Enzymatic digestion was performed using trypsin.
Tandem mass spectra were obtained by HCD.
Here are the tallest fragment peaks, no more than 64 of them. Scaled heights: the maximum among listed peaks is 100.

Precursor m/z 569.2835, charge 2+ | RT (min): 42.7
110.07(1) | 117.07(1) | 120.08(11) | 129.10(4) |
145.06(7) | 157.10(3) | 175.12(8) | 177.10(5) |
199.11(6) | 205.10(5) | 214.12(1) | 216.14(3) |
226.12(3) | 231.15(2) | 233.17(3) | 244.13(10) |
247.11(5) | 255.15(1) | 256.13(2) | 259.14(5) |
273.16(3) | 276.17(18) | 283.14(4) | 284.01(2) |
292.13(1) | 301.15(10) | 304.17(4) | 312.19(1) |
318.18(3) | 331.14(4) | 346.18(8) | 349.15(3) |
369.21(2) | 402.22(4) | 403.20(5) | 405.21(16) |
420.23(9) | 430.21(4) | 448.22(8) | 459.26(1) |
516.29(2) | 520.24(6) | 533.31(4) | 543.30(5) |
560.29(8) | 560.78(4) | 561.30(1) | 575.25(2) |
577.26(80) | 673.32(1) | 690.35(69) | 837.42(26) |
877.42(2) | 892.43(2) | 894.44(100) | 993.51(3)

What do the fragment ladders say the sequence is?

The precursor ion at m/z 569.2835 carries charge 2+, so its neutral mass is 1136.552 Da.

Starting from water plus a proton (19.018), the y series reads from the C-terminus:
y1 175.12: +156.10 = R
y2 276.17: +101.05 = T
y3 405.21: +129.04 = E
y4 520.24: +115.03 = D
y5 577.26: +57.02 = G
y6 690.35: +113.09 = L/I
y7 837.42: +147.07 = F
y8 894.44: +57.02 = G
y9 993.51: +99.07 = V
Last y ion to MH+: 144.05 = perhaps G + S (order unknown)

In the b series, reading runs from the N-terminus and begins at a proton (1.007):
b2 145.06: +144.05 = perhaps G + S (order unknown)
b3 244.13: +99.07 = V
b4 301.15: +57.02 = G
b5 448.22: +147.07 = F
b6 561.30: +113.08 = L/I

The steps fix [gap 144.05]VGFLGDETR, where a mass stands for residues that they leave open. I and L are not distinguished.

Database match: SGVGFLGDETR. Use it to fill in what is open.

Gap 144.05 -> SG (144.053)
The peptide's calculated mass is 1136.546 Da.

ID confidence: confident, 99%
Peak assignments:
- 117.07: a2+
- 120.08: F immonium
- 129.10: int. GV-CO
- 145.06: b2+
- 157.10: int. GV
- 175.12: y1+
- 177.10: int. GF-CO
- 205.10: int. GF
- 214.12: int. GVG
- 216.14: a3+
- 226.12: b3-H2O+
- 244.13: b3+
- 259.14: y2-NH3+
- 273.16: a4+
- 276.17: y2+
- 283.14: b4-H2O+
- 301.15: b4+
- 304.17: int. VGF
- 318.18: int. GFL
- 405.21: y3+
- 420.23: a5+
- 430.21: b5-H2O+
- 448.22: b5+
- 520.24: y4+
- 533.31: a6+
- 543.30: b6-H2O+
- 560.78: precursor-NH3++
- 561.30: b6+
- 577.26: y5+
- 673.32: y6-NH3+
- 690.35: y6+
- 837.42: y7+
- 877.42: y8-NH3+
- 894.44: y8+
- 993.51: y9+